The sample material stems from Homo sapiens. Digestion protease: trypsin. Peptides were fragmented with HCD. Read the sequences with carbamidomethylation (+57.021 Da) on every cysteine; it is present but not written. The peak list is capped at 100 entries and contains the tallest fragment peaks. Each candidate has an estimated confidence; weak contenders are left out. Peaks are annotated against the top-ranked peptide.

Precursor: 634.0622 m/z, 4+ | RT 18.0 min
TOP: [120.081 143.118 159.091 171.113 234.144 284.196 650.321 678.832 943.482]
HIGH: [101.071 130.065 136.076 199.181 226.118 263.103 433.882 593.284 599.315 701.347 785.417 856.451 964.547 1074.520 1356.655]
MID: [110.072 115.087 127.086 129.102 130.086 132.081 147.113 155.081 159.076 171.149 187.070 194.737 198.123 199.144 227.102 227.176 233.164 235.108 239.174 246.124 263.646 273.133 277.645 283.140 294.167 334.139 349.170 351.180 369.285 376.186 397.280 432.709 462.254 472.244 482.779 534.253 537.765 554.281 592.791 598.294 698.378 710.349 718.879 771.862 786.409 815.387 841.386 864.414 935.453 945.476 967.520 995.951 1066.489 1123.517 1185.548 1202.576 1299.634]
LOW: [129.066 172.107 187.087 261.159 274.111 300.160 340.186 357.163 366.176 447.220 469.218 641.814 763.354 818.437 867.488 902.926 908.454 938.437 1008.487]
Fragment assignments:
* 147.113 = y1 +K
* 234.144 = y2 +S
* 349.170 = y3 +D
* 462.254 = y4 +L
* 599.315 = y5 +H
* 300.160 = y5^2
* 698.378 = y6 +V
* 785.417 = y7 +S
* 856.451 = y8 +A
* 943.482 = y9 +S
* 472.244 = y9^2
* 1074.520 = y10 +M
* 537.765 = y10^2
* 1202.576 = y11 +Q
* 1299.634 = y12 +P
* 650.321 = y12^2
* 433.882 = y12^3
* 1356.655 = y13 +G
* 678.832 = y13^2
* 815.387 = y15^2 +SW
* 171.113 = b2 +GL
* 284.196 = b3 +L
* 397.280 = b4 +I
* 129.102 = y1-H2O
* 130.086 = y1-NH3
* 1185.548 = y11-NH3
* 592.791 = y11-H2O^2
* 593.284 = y11-NH3^2
* 641.814 = y12-NH3^2
* 763.354 = y14-NH3^2
* 143.118 = a2
* 369.285 = a4
* 127.086 = int. GP-CO
* 155.081 = int. GP
* 159.076 = int. AS
* 187.070 = int. DA
* 198.123 = int. PQ-CO
* 199.181 = int. LL-CO
* 226.118 = int. PQ
* 227.176 = int. LL
* 233.164 = int. IF-CO
* 235.108 = int. FD-CO
* 261.159 = int. IF
* 263.103 = int. FD
* 283.140 = int. GPQ
* 334.139 = int. FDA
* 366.176 = int. HLD
* 376.186 = int. IFD
* 447.220 = int. IFDA
* 469.218 = int. WGPQ
* 101.071 = immonium Q
* 110.072 = immonium H
* 120.081 = immonium F
* 159.091 = immonium W
Rank 1: GLLIFDASSSWGPQMSASVHLDSK
P(correct): 0.99
PTMs: none | Molecular formula: C112H173N29O36S | Calculated monoisotopic mass: 2532.2319 Da | Error: -4.8 ppm | Cleavages seen: 17 of 23 | Source protein: Apolipoprotein B-100 (APOB, P04114) | Protein positions: 1451-1474 | Organism: Homo sapiens